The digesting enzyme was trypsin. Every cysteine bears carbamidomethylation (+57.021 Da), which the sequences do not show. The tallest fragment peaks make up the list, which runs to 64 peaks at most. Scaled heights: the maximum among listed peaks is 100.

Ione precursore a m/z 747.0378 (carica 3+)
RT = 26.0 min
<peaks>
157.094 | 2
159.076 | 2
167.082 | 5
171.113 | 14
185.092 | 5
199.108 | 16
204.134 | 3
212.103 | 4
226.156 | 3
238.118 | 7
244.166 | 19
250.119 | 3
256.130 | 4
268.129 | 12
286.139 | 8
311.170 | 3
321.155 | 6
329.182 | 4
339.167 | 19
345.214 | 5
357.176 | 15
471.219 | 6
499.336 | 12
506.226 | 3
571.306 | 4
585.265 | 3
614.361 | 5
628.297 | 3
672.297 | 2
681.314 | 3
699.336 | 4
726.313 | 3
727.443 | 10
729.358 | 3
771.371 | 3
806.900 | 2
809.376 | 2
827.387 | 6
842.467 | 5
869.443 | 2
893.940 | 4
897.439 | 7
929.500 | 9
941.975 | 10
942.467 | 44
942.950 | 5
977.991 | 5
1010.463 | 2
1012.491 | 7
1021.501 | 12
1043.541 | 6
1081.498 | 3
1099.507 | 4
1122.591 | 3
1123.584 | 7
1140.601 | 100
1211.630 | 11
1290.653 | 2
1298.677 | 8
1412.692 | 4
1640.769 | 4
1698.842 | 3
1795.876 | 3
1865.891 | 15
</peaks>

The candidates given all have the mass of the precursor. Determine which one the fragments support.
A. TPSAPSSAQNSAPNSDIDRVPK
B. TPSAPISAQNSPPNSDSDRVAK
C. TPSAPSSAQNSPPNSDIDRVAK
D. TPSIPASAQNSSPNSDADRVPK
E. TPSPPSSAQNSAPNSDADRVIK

The answer is A, TPSAPSSAQNSAPNSDIDRVPK.

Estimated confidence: almost certain
Fragment ions:
- int SA, 159.076
- int PS-18, 167.082
- a2, 171.113
- int PS, 185.092
- b2, 199.108
- int PN, 212.103
- y2-18, 226.156
- int PSA-18, 238.118
- y2, 244.166
- int PSA, 256.130
- b3-18, 268.129
- b3, 286.139
- a4, 329.182
- b4-18, 339.167
- b4, 357.176
- int PSSAQ, 471.219
- y4, 499.336
- int PSSAQN, 585.265
- y5, 614.361
- b7, 628.297
- b8-18, 681.314
- b8, 699.336
- y6, 727.443
- b9-18, 809.376
- b9, 827.387
- y7, 842.467
- y8, 929.500
- y18^2, 941.975
- b11-18, 1010.463
- y20-17^2, 1012.491
- y9, 1043.541
- b12-18, 1081.498
- b12, 1099.507
- y10-18, 1122.591
- y10-17, 1123.584
- y10, 1140.601
- y11, 1211.630
- y12, 1298.677
- y13, 1412.692
- y16, 1698.842
- y18-17, 1865.891